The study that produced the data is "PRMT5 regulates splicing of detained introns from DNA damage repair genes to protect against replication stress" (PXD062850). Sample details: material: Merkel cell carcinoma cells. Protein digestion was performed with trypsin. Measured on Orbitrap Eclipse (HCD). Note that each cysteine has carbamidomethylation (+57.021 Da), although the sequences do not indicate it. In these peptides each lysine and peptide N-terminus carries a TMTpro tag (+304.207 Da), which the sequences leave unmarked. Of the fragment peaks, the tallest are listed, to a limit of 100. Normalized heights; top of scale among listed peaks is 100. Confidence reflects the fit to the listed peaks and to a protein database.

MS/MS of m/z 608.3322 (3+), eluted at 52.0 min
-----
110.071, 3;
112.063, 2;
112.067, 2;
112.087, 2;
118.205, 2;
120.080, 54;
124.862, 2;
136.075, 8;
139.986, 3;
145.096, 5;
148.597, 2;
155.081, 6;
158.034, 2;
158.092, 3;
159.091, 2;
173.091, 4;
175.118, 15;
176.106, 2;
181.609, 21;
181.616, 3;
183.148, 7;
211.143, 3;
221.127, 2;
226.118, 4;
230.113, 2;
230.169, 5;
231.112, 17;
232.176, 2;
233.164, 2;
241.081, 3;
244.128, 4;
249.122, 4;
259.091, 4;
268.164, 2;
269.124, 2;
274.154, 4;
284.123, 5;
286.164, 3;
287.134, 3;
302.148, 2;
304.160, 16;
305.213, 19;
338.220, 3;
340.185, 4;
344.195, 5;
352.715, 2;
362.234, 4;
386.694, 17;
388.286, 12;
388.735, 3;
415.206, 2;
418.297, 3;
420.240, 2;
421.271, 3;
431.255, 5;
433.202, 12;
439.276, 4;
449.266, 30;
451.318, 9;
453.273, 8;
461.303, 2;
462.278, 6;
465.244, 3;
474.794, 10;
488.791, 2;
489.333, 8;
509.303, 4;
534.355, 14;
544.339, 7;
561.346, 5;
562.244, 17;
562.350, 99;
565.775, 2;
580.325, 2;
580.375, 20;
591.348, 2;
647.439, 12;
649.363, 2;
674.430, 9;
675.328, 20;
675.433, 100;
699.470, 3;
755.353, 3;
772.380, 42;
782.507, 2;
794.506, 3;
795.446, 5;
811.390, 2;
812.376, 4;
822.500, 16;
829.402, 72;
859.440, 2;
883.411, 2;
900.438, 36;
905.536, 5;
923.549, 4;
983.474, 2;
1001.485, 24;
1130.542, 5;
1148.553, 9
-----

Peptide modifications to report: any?
No modification to report.

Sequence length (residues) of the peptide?
Number of residues: 14.

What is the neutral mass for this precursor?
Computed: 1821.975 Da. Method: (m/z − 1.00728) × 3.

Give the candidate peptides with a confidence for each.
GSLLFTAGPLEEER [near certain]

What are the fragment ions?
112.087 [imm. R-NH3], 120.080 [imm. F], 145.096 [int TA-CO], 155.081 [int GP], 158.092 [y1-NH3], 173.091 [int TA], 175.118 [y1], 183.148 [int PL-CO], 211.143 [int PL], 221.127 [int FT-CO], 226.118 [int AGP], 230.113 [int TAG], 231.112 [int FT-H2O], 241.081 [int EE-H2O], 249.122 [int FT], 259.091 [int EE], 268.164 [int GPL], 287.134 [y2-NH3], 304.160 [y2], 305.213 [tag ion], 340.185 [int PLE], 362.234 [b1], 386.694 [y6^2], 415.206 [y7^2], 421.271 [a2], 431.255 [b2-H2O], 433.202 [y3], 449.266 [b2], 534.355 [a3], 544.339 [b3-H2O], 562.244 [y4], 562.350 [b3], 565.775 [y10-H2O^2], 647.439 [a4], 675.328 [y5], 675.433 [b4], 755.353 [y6-NH3], 772.380 [y6], 794.506 [a5], 811.390 [y7-H2O], 812.376 [y7-NH3], 822.500 [b5], 829.402 [y7], 883.411 [y8-NH3], 900.438 [y8], 905.536 [b6-H2O], 923.549 [b6], 983.474 [y9-H2O], 1001.485 [y9], 1130.542 [y10-H2O], 1148.553 [y10]

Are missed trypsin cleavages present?
The peptide contains none.

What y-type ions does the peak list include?
y1, y2, y3, y4, y5, y6, y7, y8, y9 and y10.